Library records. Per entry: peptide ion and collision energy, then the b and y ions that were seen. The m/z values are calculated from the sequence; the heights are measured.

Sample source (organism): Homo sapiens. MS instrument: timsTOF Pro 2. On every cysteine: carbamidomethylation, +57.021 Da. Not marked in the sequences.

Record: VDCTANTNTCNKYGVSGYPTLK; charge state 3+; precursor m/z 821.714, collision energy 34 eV
• Mz 260.197 Int 33 "y2"
• Mz 361.245 Int 19 "y3"
• Mz 375.133 Int 40 "b3"
• Mz 432.745 Int 48 "y8++"
• Mz 458.297 Int 50 "y4"
• Mz 476.181 Int 42 "b4"
• Mz 542.787 Int 45 "y10++"
• Mz 547.218 Int 29 "b5"
• Mz 621.361 Int 17 "y5"
• Mz 661.261 Int 27 "b6"
• Mz 663.856 Int 32 "y12++"
• Mz 678.382 Int 27 "y6"
• Mz 690.288 Int 8 "b12++"
• Mz 743.872 Int 32 "y13++"
• Mz 762.309 Int 10 "b7"
• Mz 765.414 Int 40 "y7"
• Mz 771.819 Int 9 "b13++"
• Mz 794.395 Int 68 "y14++"
• Mz 849.864 Int 43 "b15++"
• Mz 851.417 Int 33 "y15++"
• Mz 864.483 Int 58 "y8"
• Mz 876.352 Int 25 "b8"
• Mz 901.941 Int 30 "y16++"
• Mz 921.504 Int 8 "y9"
• Mz 958.962 Int 72 "y17++"
• Mz 994.481 Int 100 "y18++"
• Mz 1003.423 Int 51 "b18++"
• Mz 1045.005 Int 86 "y19++"
• Mz 1084.567 Int 21 "y10"
• Mz 1125.020 Int 71 "y20++"
• Mz 1182.533 Int 21 "y21++"
• Mz 1212.662 Int 19 "y11"

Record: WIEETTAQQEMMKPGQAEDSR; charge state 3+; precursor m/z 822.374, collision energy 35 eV
• Mz 429.213 Int 46 "b3"
• Mz 430.199 Int 16 "y8++"
• Mz 558.256 Int 81 "b4"
• Mz 559.767 Int 37 "y10++"
• Mz 577.258 Int 47 "y5"
• Mz 760.351 Int 57 "b6"
• Mz 831.388 Int 100 "b7"
• Mz 853.385 Int 40 "y15++"
• Mz 859.390 Int 37 "y8"
• Mz 903.909 Int 57 "y16++"
• Mz 954.433 Int 37 "y17++"
• Mz 987.485 Int 59 "y9"
• Mz 1083.476 Int 69 "y19++"
• Mz 1087.505 Int 16 "b9"
• Mz 1140.018 Int 15 "y20++"

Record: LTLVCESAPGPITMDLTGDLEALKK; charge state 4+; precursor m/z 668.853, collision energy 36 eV
• Mz 275.208 Int 78 "y2"
• Mz 294.689 Int 50 "y5++"
• Mz 328.223 Int 26 "b3"
• Mz 388.292 Int 27 "y3"
• Mz 408.745 Int 100 "y7++"
• Mz 437.256 Int 86 "y8++"
• Mz 459.329 Int 76 "y4"
• Mz 487.779 Int 56 "y9++"
• Mz 587.322 Int 29 "b5"
• Mz 588.372 Int 56 "y5"
• Mz 667.355 Int 24 "y12++"
• Mz 701.456 Int 53 "y6"
• Mz 716.365 Int 11 "b6"
• Mz 717.879 Int 24 "y13++"
• Mz 803.397 Int 43 "b7"
• Mz 816.483 Int 71 "y7"
• Mz 822.948 Int 37 "y15++"
• Mz 851.458 Int 36 "y16++"
• Mz 873.504 Int 39 "y8"
• Mz 899.985 Int 12 "y17++"
• Mz 935.503 Int 46 "y18++"
• Mz 974.552 Int 81 "y9"
• Mz 1087.636 Int 28 "y10"
• Mz 1202.663 Int 42 "y11"
• Mz 1333.703 Int 33 "y12"
• Mz 1434.751 Int 49 "y13"